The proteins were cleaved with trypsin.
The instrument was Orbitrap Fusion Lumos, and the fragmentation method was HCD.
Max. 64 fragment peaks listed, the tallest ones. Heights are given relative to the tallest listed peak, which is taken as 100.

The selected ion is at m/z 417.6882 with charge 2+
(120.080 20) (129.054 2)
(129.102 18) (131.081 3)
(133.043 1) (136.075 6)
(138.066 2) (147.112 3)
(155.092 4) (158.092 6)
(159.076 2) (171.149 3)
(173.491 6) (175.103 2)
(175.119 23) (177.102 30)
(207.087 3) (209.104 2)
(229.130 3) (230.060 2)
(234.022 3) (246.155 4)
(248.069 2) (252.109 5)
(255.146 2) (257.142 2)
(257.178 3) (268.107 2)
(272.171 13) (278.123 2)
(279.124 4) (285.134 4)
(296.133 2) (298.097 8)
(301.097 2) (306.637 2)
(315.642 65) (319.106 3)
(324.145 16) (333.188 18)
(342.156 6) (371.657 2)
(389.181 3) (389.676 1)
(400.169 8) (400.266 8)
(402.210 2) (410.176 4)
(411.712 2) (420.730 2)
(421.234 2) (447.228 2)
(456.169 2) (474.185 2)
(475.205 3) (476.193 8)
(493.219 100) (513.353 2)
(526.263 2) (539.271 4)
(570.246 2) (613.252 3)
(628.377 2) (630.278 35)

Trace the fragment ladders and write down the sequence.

At charge 2+, a precursor m/z of 417.6882 gives a neutral mass of 833.362 Da.

y ions in order from the C-terminus, measured from water plus a proton (19.018):
y1 175.119: +156.101 = R
y2 246.155: +71.036 = A
y3 333.188: +87.033 = S
y4 493.219: +160.031 = C(+57.02)
y5 630.278: +137.059 = H
Intact peptide (MH+) less the final y ion: 204.09 = a gap that may be F + G (this step gives no order)

What the steps support is {204.09}HC[+57.0215]SAR; they leave the rest open.

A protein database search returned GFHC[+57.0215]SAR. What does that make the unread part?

- GF: calculated 204.090, observed 204.09
Total: 833.360 Da calculated, 833.362 Da from the precursor.

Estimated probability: 0.99
Annotated peaks: 120.080 -> Imm-F; 131.081 -> int SA-CO; 133.043 -> Imm-C(cam); 158.092 -> y1-NH3; 159.076 -> int SA; 175.119 -> y1; 177.102 -> a2; 229.130 -> y2-NH3; 230.060 -> int C[+57.0215]S-H2O; 246.155 -> y2; 248.069 -> int C[+57.0215]S; 257.142 -> int FH-CO; 285.134 -> int FH; 298.097 -> int HC[+57.0215]; 301.097 -> int C[+57.0215]SA-H2O; 306.637 -> y5-H2O²⁺; 315.642 -> y5²⁺; 319.106 -> int C[+57.0215]SA; 324.145 -> b3-H2O; 333.188 -> y3; 342.156 -> b3; 389.181 -> y6²⁺; 456.169 -> int HC[+57.0215]SA; 475.205 -> y4-H2O; 476.193 -> y4-NH3; 493.219 -> y4; 613.252 -> y5-NH3; 630.278 -> y5